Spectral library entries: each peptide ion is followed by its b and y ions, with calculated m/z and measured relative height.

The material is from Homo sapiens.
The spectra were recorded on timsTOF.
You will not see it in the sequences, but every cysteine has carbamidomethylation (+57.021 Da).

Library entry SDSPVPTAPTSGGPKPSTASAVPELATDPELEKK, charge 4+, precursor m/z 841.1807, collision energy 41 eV
275.208;44 [y2]  372.219;37 [y6^2+]  387.151;64 [b4]  486.219;45 [b5]  517.334;42 [y4]  572.316;5 [y10^2+]  685.364;46 [y12^2+]  743.430;7 [y6]  770.417;5 [y14^2+]  849.451;5 [y16^2+]
858.457;100 [y7]  959.504;45 [y8]  992.018;25 [y19^2+]  1030.542;35 [y9]  1143.626;50 [y10]  1304.179;36 [y26^2+]  1339.698;5 [y27^2+]  1369.721;32 [y12]

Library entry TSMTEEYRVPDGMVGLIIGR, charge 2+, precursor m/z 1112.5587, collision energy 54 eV
421.175;81 [b4]  628.414;72 [y6]  915.544;100 [y9]  1127.624;34 [y11]  1309.573;40 [b11]

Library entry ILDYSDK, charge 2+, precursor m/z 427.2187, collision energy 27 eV
342.202;52 [b3]  349.172;100 [y3]  512.235;32 [y4]  627.262;88 [y5]  740.346;53 [y6]